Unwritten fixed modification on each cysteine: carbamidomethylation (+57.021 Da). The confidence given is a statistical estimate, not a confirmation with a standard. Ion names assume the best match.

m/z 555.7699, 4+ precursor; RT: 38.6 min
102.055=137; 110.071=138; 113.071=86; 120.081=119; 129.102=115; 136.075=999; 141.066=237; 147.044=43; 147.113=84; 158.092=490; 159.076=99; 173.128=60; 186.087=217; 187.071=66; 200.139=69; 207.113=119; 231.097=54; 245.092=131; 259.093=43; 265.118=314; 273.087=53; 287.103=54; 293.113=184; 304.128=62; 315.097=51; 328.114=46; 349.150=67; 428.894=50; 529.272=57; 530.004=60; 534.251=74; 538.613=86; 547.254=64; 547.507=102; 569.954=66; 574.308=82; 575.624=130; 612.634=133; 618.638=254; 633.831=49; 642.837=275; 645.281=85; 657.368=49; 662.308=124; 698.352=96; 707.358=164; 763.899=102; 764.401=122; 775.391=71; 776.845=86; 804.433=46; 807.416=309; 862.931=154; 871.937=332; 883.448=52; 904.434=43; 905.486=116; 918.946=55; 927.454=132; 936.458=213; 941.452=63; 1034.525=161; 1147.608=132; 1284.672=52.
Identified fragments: 102.055 (Imm-E) | 110.071 (Imm-H) | 120.081 (Imm-F) | 129.102 (y1-H2O) | 136.075 (Imm-Y) | 147.113 (y1) | 158.092 (a2) | 186.087 (b2) | 231.097 (int. ET) | 259.093 (int. EE) | 265.118 (int. YE-CO) | 293.113 (int. YE) | 349.150 (b3) | 428.894 (y10+++) | 529.272 (y4) | 538.613 (y13+++) | 574.308 (y9++) | 633.831 (y10-H2O++) | 642.837 (y10++) | 657.368 (y5) | 698.352 (y11-H2O++) | 707.358 (y11++) | 763.899 (y12++) | 764.401 (y12++ M+1) | 804.433 (y6) | 807.416 (y13++) | 862.931 (y14-H2O++) | 871.937 (y14++) | 905.486 (y7) | 927.454 (y15-H2O++) | 936.458 (y15++) | 1034.525 (y8) | 1147.608 (y9) | 1284.672 (y10)
Possible identities:
- NAYEESLEHLETFKREN(-17.03)K, 0.70

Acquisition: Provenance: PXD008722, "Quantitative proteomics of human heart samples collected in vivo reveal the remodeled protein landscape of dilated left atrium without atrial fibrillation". Species sampled: Homo sapiens. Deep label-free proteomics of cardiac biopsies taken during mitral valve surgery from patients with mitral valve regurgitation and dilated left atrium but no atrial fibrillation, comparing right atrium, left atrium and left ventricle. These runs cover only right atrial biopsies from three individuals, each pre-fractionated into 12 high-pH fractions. Sample conditions: material: right atrium biopsy; clinical group: mitral valve regurgitation; fraction: 10. Digestion of the proteins employed trypsin. MS2 spectra: HCD, acquired on Q Exactive.